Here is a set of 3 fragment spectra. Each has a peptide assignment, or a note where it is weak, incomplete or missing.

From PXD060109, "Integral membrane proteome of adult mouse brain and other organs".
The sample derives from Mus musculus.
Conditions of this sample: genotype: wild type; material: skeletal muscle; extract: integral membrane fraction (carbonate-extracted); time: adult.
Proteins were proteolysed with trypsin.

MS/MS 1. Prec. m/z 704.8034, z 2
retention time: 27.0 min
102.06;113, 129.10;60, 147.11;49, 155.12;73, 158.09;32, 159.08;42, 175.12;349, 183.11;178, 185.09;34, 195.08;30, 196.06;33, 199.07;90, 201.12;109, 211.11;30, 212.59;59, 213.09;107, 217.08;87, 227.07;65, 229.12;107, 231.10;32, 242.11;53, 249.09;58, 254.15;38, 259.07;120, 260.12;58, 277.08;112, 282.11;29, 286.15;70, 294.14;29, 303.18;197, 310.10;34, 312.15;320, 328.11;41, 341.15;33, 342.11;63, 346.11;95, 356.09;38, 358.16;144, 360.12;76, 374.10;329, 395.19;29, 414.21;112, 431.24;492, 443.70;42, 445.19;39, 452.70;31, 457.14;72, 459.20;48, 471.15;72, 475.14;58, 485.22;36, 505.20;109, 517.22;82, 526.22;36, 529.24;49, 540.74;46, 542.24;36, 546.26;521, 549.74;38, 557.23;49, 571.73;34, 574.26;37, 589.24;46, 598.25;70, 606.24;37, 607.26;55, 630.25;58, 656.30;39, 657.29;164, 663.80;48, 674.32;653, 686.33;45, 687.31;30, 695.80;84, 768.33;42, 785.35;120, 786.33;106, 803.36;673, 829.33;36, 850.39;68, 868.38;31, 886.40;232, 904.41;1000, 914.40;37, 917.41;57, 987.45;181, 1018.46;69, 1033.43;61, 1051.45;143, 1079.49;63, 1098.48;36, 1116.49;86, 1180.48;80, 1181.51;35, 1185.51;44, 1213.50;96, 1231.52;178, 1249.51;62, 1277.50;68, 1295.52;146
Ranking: {"[Formyl]-LSEM[Oxidation]TEQDQQR": "moderate, 70%", "LS[Formyl]EM[Oxidation]TEQDQQR": "very low, 20%"}
Ion assignments (first sequence):
mz,ion
904.41,y7
803.36,y6
674.32,y5
546.26,y4
431.24,y3
175.12,y1
886.40,y7-H2O
303.18,y2
987.45,y8-CH4SO
657.29,y5-NH3
358.16,b3
1051.45,y8
259.07,EM[Oxidation]-H2O internal
785.35,y6-H2O
102.06,immonium E
414.21,y3-NH3
277.08,EM[Oxidation] internal
505.20,b4
201.12,a2
229.12,b2
213.09,TE-H2O internal
786.33,y6-NH3
199.07,SE-H2O internal
217.08,SE internal
1116.49,y9-CH4SO
695.80,parent-H2O²⁺
517.22,y8-H2O²⁺
1180.48,y9
286.15,y2-NH3
1249.51,y10-H2O
1033.43,y8-H2O
249.09,M[Oxidation]T internal
529.24,y4-NH3
443.70,y7-H2O²⁺
656.30,y5-H2O
606.24,b5
526.22,y8²⁺
158.09,y1-NH3
231.10,TE internal
452.70,y7²⁺
211.11,b2-H2O

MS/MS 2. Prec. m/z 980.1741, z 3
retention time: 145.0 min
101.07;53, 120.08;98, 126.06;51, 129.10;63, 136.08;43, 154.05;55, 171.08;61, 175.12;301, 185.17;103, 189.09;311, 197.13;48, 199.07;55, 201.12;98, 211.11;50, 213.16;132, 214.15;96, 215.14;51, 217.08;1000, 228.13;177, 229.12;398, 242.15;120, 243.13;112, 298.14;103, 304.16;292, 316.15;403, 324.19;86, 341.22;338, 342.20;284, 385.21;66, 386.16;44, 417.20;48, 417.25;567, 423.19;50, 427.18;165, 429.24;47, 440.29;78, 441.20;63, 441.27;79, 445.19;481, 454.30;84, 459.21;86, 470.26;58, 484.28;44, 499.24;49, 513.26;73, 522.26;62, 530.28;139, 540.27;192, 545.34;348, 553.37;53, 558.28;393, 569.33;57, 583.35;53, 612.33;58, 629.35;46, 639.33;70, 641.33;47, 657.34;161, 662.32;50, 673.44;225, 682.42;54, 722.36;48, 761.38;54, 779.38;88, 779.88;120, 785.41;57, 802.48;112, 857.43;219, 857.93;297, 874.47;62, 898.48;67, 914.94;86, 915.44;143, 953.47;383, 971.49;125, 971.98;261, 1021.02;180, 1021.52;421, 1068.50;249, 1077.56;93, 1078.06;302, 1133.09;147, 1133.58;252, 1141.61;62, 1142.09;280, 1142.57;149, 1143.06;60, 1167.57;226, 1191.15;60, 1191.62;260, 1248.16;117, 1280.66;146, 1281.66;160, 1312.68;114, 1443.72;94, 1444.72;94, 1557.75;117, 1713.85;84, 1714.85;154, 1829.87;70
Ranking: {"SEVELVQIVIDGVNYLVDC[Trioxidation]EKKLER": "high, 90%"}
Ion assignments:
mz,ion
217.08,b2
417.25,y3
445.19,b4
1021.52,y17²⁺+i
316.15,b3
229.12,EV internal
558.28,b5
953.47,y7
545.34,y4
341.22,LVQ internal
189.09,a2
175.12,y1
857.93,y14²⁺+i
304.16,y2
342.20,VEL internal
971.98,y16²⁺+i
1068.50,y8
1167.57,y9
673.44,y5
857.43,y14²⁺
540.27,b5-H2O
1021.02,y17²⁺
228.13,VQ internal
427.18,b4-H2O
657.34,b6
1281.66,y10+i
1714.85,y14+i
1280.66,y10
915.44,y15²⁺+i
530.28,a5
213.16,LV internal
971.49,y16²⁺
242.15,QI internal
779.88,y12²⁺+i
1557.75,y12
243.13,EL internal
802.48,y6
298.14,b3-H2O
185.17,LV-CO internal
201.12,EV-CO internal
214.15,QI-CO internal
1444.72,y11+i
1443.72,y11
1077.56,y18²⁺
779.38,y12²⁺
914.94,y15²⁺
324.19,VEL-H2O internal
1713.85,y14
454.30,LVQI internal
441.27,VELV internal
440.29,VQIV internal
639.33,b6-H2O
898.48,b8
385.21,VIDG internal
470.26,ELVQ internal
785.41,b7
199.07,b2-H2O
101.07,immonium Q
215.14,EL-CO internal
211.11,EV-H2O internal
417.20,a4
722.36,y11²⁺
629.35,a6
136.08,immonium Y

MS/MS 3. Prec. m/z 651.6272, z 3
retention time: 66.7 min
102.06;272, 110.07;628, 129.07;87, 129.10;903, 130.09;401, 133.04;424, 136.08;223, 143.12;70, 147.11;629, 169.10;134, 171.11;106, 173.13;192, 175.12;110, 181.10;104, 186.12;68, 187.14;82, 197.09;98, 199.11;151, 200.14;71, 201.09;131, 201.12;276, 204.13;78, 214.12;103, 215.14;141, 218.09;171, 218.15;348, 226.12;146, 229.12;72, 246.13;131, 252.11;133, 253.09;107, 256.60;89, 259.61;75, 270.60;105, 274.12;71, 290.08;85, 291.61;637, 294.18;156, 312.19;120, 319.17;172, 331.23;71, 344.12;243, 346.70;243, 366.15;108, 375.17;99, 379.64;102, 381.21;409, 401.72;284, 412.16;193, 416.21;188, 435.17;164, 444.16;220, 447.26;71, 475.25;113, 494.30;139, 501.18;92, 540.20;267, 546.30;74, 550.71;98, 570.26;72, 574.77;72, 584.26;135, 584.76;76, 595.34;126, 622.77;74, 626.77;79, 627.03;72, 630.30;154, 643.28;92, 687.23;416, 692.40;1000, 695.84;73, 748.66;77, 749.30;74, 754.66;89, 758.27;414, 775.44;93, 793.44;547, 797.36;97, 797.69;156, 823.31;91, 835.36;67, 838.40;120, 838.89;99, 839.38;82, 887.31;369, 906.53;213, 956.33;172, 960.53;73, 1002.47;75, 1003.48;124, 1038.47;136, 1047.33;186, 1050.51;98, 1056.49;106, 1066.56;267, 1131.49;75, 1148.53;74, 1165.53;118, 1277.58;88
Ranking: {"HNNC[Propionamide]M[Oxidation]AEC[Carbamidomethyl]LTPTIYAK": "high, 90%"}
Ion assignments:
mz,ion
692.40,y6
129.10,y1-H2O
147.11,y1
110.07,immonium H
793.44,y7
133.04,immonium C(cam)
687.23,b5
758.27,b6
381.21,y3
130.09,y1-NH3
887.31,b7
218.15,y2
201.12,y2-NH3
102.06,immonium E
540.20,b4
1066.56,y9
346.70,y6²⁺
344.12,b5²⁺
136.08,immonium Y
444.16,b7²⁺
906.53,y8
294.18,LTP-H2O internal
199.11,TP internal
215.14,LT internal
494.30,y4
252.11,b2
246.13,C[Carbamidomethyl]L-CO internal
201.09,AE internal
595.34,y5
312.19,LTP internal
475.25,PTIY internal
366.15,b3
171.11,TP-CO internal
270.60,b4²⁺
181.10,TP-H2O internal
379.64,b6²⁺
375.17,C[Carbamidomethyl]LT internal
775.44,y7-H2O
823.31,b7-CH4SO
290.08,EC[Carbamidomethyl] internal
187.14,LT-CO internal
546.30,PTIYA internal
274.12,C[Carbamidomethyl]L internal
200.14,y2-H2O